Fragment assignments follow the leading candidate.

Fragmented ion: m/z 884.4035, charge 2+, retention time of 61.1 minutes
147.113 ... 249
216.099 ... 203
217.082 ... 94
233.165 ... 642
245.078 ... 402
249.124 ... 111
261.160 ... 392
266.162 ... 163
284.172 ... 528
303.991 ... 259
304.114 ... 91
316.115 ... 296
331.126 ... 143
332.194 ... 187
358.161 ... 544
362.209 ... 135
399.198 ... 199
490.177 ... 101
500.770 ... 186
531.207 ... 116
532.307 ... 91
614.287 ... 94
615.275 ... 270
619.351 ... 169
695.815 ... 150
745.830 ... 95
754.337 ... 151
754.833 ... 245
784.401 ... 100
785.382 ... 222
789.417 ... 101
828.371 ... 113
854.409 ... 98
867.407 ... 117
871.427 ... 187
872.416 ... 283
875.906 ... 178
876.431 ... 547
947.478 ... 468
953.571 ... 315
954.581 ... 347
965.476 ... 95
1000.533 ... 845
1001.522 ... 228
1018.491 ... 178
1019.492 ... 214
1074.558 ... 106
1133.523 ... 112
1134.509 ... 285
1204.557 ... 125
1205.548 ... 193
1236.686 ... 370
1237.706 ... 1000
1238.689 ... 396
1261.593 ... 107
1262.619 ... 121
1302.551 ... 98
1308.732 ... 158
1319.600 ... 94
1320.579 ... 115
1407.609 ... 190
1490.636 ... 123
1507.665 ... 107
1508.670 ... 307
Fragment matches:
147.11: y1+ +K
284.17: y2+ +H
399.20: y3+ +D
614.29: y5+ +TN
784.40: y7+ +GI
871.43: y8+ +S
1018.49: y9+ +F
1133.52: y10+ +D
1204.56: y11+ +A
1507.67: y14+ +TSD
754.34: y14++
261.16: b2+ +IF
362.21: b3+ +T
266.16: y2-H2O+
1302.55: y12-NH3+
1490.64: y14-NH3+
745.83: y14-NH3++
233.17: a2+
875.91: p-NH3++
304.11: int. TSD
331.13: int. TND
754.83: y14++ 13C
1019.49: y9+ 13C
Interpretation: IFTSDADFSGITNDHK 90%
PTMs: none
Monoisotopic mass: 1766.8111 Da
Cleavages seen: 11 of 15
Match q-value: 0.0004
Neutral mass: 1766.792 Da

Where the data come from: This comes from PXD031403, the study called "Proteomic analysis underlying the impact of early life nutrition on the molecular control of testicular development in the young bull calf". Source organism: Bos taurus. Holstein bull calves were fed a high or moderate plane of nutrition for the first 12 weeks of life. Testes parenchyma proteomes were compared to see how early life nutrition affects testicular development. Sample details: material: testes parenchyma. Cleaved with trypsin. For these measurements the instrument was Q Exactive and fragmentation was done by HCD.